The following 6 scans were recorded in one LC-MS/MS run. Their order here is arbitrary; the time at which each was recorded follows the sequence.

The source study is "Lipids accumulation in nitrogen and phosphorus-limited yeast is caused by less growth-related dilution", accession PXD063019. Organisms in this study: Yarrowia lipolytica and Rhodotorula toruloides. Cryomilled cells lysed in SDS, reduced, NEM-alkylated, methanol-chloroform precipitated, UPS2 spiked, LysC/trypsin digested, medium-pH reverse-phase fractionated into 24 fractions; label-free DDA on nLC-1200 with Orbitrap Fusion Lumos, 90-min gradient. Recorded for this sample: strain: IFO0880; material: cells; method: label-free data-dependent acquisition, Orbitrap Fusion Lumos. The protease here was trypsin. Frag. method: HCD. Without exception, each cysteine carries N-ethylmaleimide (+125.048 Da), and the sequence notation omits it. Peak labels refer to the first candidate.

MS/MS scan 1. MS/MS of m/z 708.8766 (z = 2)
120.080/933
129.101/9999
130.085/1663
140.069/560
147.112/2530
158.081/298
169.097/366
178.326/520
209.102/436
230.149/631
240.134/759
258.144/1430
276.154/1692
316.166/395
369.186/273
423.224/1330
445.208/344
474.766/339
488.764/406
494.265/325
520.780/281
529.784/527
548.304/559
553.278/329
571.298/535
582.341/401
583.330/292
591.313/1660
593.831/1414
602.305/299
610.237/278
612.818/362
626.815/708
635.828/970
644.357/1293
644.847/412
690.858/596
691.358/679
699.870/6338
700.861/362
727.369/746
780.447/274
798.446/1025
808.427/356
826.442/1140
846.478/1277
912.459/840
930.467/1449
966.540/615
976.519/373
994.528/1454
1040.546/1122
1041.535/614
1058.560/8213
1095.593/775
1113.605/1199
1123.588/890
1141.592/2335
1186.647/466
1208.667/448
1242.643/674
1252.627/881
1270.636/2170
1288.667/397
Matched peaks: 147.112: y1 +K | 276.154: y2 +E | 423.224: y3 +F | 494.265: y4 +A | 591.313: y5 +P | 846.478: y7 +RV | 1058.560: y9 +PD | 529.784: y9(2+) | 1186.647: y10 +K | 593.831: y10(2+) | 644.357: y11(2+) +T | 727.369: b6 | 826.442: b7 +V | 994.528: b9 +PA | 1141.592: b10 +F | 571.298: b10(2+) | 1270.636: b11 +E | 635.828: b11(2+) | 129.101: y1-H2O | 130.085: y1-NH3 | 258.144: y2-H2O | 1040.546: y9-H2O | 1041.535: y9-NH3 | 520.780: y9-H2O(2+) | 808.427: b7-H2O | 976.519: b9-H2O | 488.764: b9-H2O(2+) | 1123.588: b10-H2O | 1252.627: b11-H2O | 626.815: b11-H2O(2+) | 798.446: a7 | 966.540: a9 | 1113.605: a10 | 1242.643: a11 | 699.870: p-H2O(2+) | 169.097: internal PA | 230.149: internal TK | 316.166: internal PAF | 369.186: internal PDR | 445.208: internal PAFE | 120.080: imm F
What it could be: {"ETKPDRVPAFEK": "99%"}
Retention time: 30.2 min

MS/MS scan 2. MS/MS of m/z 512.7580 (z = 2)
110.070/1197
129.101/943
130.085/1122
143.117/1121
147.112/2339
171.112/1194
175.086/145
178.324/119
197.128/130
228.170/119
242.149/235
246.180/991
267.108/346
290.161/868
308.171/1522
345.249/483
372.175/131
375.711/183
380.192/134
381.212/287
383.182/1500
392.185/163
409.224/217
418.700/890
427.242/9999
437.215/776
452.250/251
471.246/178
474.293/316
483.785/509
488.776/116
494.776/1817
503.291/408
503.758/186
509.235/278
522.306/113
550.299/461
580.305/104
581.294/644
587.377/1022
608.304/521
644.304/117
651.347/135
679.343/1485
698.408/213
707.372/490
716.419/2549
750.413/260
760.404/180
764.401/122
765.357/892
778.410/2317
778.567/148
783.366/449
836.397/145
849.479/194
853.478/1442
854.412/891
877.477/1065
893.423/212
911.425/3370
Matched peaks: 147.112: y1 +K | 381.212: y3 +SF | 452.250: y4 +A | 581.294: y5 +E | 783.366: y6 +W(ox) | 392.185: y6(2+) | 854.412: y7 +A | 911.425: y8 +G | 171.112: b2 +IG | 242.149: b3 +A | 644.304: b6 +W(ox)EA | 129.101: y1-H2O | 130.085: y1-NH3 | 765.357: y6-H2O | 383.182: y6-H2O(2+) | 836.397: y7-H2O | 418.700: y7-H2O(2+) | 893.423: y8-H2O | 143.117: a2 | 503.758: p-H2O(2+)
What it could be: {"IGAW(ox)EASFK": "90%"}
Retention time: 38.4 min

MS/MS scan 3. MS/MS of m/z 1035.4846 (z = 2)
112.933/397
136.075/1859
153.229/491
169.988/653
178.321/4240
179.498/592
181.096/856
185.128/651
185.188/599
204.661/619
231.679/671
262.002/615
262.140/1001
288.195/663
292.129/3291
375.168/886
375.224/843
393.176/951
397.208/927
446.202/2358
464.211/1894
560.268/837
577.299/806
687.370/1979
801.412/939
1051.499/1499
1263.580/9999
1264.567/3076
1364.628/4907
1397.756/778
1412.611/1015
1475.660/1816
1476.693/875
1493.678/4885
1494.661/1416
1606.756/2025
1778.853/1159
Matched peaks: 262.140: y2 +DK | 375.224: y3 +L | 687.370: y7 | 801.412: y8 +N | 1051.499: y10 +YS | 1263.580: y12 +PD | 1364.628: y13 +T | 1493.678: y14 +Q(deam) | 1606.756: y15 +I | 1778.853: y17 +TA | 292.129: b2 +YQ | 393.176: b3 +T | 464.211: b4 +A | 577.299: b5 +I | 1475.660: y14-H2O | 375.168: b3-H2O | 446.202: b4-H2O | 560.268: b5-NH3 | 185.128: internal AI | 136.075: imm Y
What it could be: {"YQTAIQ(deam)TPDYSNGPSALDK": "99%"}
Retention time: 52.9 min

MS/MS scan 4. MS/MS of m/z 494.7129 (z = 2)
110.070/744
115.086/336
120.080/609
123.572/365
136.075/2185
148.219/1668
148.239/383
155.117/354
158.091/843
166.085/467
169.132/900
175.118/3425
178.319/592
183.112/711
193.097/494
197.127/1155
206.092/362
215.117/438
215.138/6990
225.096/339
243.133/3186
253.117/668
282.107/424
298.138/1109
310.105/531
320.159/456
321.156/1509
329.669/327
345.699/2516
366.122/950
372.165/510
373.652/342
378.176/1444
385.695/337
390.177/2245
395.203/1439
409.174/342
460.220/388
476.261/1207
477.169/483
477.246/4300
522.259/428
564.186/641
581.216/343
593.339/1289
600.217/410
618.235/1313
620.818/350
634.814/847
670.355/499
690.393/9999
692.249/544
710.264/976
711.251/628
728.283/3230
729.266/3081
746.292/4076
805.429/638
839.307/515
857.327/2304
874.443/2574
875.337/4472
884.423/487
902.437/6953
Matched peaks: 166.085: y1 +F | 253.117: y2 +S | 390.177: y3 +H | 618.235: y4 +C | 746.292: y5 +Q | 373.652: y5(2+) | 875.337: y6 +E | 243.133: b2 +LE | 372.165: y3-H2O | 600.217: y4-H2O | 728.283: y5-H2O | 729.266: y5-NH3 | 857.327: y6-H2O | 215.138: a2 | 581.216: internal QCHS | 110.070: imm H | 120.080: imm F
What it could be: {"LEQCHSF": "99%"}
Retention time: 41.2 min

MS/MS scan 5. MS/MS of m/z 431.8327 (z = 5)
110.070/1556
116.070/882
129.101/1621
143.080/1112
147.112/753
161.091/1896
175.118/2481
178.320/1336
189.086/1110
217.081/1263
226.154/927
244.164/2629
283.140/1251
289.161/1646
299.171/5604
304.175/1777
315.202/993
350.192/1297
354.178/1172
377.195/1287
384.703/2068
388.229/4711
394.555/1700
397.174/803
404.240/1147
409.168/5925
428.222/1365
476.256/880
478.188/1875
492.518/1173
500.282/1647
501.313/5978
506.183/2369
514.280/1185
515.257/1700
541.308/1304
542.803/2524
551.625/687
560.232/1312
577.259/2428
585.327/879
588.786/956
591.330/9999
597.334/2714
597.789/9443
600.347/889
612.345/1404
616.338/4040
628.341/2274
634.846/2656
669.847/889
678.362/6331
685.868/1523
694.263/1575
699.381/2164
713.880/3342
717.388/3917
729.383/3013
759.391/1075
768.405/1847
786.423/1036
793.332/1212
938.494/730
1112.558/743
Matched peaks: 147.112: y1 +K | 244.164: y2 +P | 315.202: y3 +A | 500.282: y5 +GQ | 597.334: y6 +P | 299.171: y6(2+) | 542.803: y10(2+) | 591.330: y11(2+) +P | 394.555: y11(3+) | 634.846: y12(2+) +S | 678.362: y13(2+) +S | 713.880: y14(2+) +A | 476.256: y14(3+) | 189.086: b2 +TS | 729.383: b7 | 129.101: y1-H2O | 226.154: y2-H2O | 669.847: y13-NH3(2+) | 161.091: a2 | 283.140: internal PGQ | 354.178: internal PGQA | 428.222: internal SSRP | 585.327: internal PPRPH | 110.070: imm H
What it could be: {"TSSRPSLASSPPRPHPGQAPK": "99%"}
Retention time: 22.9 min

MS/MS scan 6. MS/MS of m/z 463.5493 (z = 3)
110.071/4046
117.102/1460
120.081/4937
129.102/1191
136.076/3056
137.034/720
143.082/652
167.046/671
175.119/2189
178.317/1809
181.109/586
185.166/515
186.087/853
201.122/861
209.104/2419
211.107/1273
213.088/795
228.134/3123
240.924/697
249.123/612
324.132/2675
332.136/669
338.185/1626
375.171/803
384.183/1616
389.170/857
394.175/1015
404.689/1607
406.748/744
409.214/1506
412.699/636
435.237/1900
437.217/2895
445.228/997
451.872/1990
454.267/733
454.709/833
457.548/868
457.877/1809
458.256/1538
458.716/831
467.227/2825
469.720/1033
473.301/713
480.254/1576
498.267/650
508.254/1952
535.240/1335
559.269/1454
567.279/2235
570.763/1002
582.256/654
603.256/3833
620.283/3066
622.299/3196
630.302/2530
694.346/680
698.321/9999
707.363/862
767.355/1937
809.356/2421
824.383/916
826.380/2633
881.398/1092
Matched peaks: 175.119: y1 +R | 338.185: y2 +Y | 467.227: y3 +E | 620.283: y4 +H(ox) | 767.355: y5 +F | 384.183: y5(2+) | 881.398: y6 +N | 209.104: b2 +AH | 324.132: b3 +D | 437.217: b4 +L | 508.254: b5 +A | 622.299: b6 +N | 603.256: y4-NH3 | 375.171: y5-H2O(2+) | 582.256: y9-NH3(2+) | 181.109: a2 | 457.548: p-H2O(3+) | 457.877: p-NH3(3+) | 186.087: internal AN | 110.071: imm H | 120.081: imm F | 136.076: imm Y
What it could be: {"AHDLANFH(ox)EYR": "90%"}
Retention time: 38.3 min